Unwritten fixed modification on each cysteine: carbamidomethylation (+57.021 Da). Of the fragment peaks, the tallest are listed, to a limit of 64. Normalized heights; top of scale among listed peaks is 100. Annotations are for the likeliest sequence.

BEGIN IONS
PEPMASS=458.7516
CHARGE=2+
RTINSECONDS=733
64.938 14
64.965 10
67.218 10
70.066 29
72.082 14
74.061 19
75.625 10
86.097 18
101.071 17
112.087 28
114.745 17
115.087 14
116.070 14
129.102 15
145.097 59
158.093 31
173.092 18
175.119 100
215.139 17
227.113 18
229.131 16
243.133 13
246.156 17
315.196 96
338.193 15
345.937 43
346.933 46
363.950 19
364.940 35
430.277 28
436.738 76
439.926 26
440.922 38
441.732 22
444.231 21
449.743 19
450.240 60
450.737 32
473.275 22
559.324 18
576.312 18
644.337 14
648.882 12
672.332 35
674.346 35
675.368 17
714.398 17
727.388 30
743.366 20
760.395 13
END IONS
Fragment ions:
- a1, 74.061
- imm L/I, 86.097
- imm R-NH3, 112.087
- a2, 145.097
- y1-NH3, 158.093
- b2, 173.092
- y1, 175.119
- y2-NH3, 229.131
- y2, 246.156
- y5²⁺, 315.196
- p-H2O²⁺, 449.743
- p-NH3²⁺, 450.240
- y6-NH3, 727.388
Suggested sequence: TADRLNAR
How sure: secure
Modifications: none
Elemental formula: C36H65N15O13
Calculated mass: 915.4886 Da
Explained intensity: 38%
Backbone bonds with an ion: 4 of 7
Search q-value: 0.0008
Protein match: Histidine--tRNA ligase (hisS, A0ABM5LZI4)
Residues: 374-381
Precursor neutral mass: 915.489 Da
Order not shown by the fragments: T1-A2, R4-N6
Probably mixed in: SRDEAIAR, 2+, precursor 459.24. Ions: y4 430.277, y5 559.324, b6 672.332, y6 674.346, b7 743.366

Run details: The sample derives from Bacillus atrophaeus ATCC 9372. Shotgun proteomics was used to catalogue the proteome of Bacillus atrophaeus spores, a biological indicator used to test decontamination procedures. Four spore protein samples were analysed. The proteins underwent trypsin digestion. The peptides were measured on Q Exactive HF.